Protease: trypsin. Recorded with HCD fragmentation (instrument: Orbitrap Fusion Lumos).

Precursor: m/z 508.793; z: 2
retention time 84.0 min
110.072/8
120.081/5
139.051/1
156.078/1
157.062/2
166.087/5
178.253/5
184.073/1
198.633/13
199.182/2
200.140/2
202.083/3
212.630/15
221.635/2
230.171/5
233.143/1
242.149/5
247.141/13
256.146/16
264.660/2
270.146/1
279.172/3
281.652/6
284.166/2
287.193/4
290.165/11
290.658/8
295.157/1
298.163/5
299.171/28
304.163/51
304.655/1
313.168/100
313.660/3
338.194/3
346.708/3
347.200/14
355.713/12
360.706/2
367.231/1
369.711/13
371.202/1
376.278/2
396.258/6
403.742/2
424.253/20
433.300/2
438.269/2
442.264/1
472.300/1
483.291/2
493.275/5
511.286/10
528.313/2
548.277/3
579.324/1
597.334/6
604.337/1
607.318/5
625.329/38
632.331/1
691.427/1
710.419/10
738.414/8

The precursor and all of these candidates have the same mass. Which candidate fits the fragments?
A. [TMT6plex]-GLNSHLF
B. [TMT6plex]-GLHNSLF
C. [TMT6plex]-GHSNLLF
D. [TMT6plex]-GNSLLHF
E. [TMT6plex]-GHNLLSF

Result: C, [TMT6plex]-GHSNLLF. b and y ions matched: 5 for A, 5 for B, 9 for C, 2 for D and 3 for E.

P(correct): 98%
Peak labels: y1 (166.087), y2 (279.172), b1 (287.193), b2 (424.253), b3 (511.286), b4 (625.329), b4++ (313.168), b5 (738.414), b5++ (369.711), b3-H2O (493.275), b4-H2O (607.318), b4-H2O++ (304.163), b4-NH3++ (304.655), b5-H2O++ (360.706), a2 (396.258), a3 (483.291), a4 (597.334), a5 (710.419), int. SN-H2O (184.073), int. SN (202.083), immonium H (110.072), immonium F (120.081), tag ion (230.171)